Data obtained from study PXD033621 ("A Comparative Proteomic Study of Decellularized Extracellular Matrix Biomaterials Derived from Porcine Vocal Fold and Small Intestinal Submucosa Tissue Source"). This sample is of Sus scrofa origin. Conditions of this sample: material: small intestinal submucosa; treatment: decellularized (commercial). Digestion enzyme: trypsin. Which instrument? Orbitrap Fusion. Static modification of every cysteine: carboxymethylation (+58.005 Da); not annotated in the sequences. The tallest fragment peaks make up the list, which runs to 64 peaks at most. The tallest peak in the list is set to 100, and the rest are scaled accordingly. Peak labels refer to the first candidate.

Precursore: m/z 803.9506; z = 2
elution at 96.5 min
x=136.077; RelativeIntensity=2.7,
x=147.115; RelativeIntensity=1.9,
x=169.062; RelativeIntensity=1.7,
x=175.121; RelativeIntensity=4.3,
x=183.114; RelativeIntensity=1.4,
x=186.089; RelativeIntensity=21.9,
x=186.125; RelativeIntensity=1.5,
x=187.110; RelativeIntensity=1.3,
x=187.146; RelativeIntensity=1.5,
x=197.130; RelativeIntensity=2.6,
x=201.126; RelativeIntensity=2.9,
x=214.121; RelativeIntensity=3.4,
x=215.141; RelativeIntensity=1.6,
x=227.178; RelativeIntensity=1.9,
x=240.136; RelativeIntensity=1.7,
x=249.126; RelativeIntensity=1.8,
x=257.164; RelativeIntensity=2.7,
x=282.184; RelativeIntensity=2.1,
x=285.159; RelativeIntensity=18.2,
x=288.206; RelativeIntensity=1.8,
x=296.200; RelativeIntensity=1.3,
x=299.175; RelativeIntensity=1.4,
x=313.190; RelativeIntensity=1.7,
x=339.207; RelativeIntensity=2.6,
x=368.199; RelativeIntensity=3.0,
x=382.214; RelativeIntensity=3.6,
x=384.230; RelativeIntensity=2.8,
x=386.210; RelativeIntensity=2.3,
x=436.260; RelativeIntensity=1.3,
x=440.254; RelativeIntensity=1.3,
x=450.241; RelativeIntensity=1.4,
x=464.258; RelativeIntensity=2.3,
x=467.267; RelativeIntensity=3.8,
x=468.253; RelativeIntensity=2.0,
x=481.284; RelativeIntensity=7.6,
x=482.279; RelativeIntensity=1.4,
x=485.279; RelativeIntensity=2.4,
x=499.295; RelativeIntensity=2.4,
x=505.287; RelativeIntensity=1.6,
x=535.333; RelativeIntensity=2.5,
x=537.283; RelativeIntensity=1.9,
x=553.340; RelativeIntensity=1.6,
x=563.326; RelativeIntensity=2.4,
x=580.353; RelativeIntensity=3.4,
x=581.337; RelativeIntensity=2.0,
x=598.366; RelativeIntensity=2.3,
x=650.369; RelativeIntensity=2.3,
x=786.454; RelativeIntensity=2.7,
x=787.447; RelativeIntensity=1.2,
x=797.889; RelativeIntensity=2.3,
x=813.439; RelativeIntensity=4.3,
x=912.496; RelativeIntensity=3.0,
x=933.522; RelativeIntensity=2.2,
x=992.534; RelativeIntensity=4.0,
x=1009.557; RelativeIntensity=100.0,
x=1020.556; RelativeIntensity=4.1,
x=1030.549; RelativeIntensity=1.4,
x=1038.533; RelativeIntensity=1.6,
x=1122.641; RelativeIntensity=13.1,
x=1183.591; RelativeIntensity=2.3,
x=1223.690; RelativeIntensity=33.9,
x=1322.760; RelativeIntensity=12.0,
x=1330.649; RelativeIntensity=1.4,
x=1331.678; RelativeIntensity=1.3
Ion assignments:
175.121: y1
537.283: y4
650.369: y5
813.439: y6
912.496: y7
1009.557: y8
505.287: y8(2+)
1122.641: y9
1223.690: y10
1322.760: y11
186.089: b2
285.159: b3
384.230: b4
485.279: b5
598.366: b6
992.534: y8-NH3
169.062: b2-NH3
467.267: b5-H2O
468.253: b5-NH3
580.353: b6-H2O
581.337: b6-NH3
257.164: a3
183.114: VT-H2O internal
186.125: NV-CO internal
187.146: TL-CO internal
197.130: PV internal
201.126: VT internal
214.121: NV internal
215.141: TL internal
249.126: FT internal
313.190: NVV internal
136.077: imm(Y)
Top hit: ANVVTLPVYLNFTR (99%)
Elemental formula: C75H119N19O20; Precursor error: -0.8 ppm; Intensity explained: 79%; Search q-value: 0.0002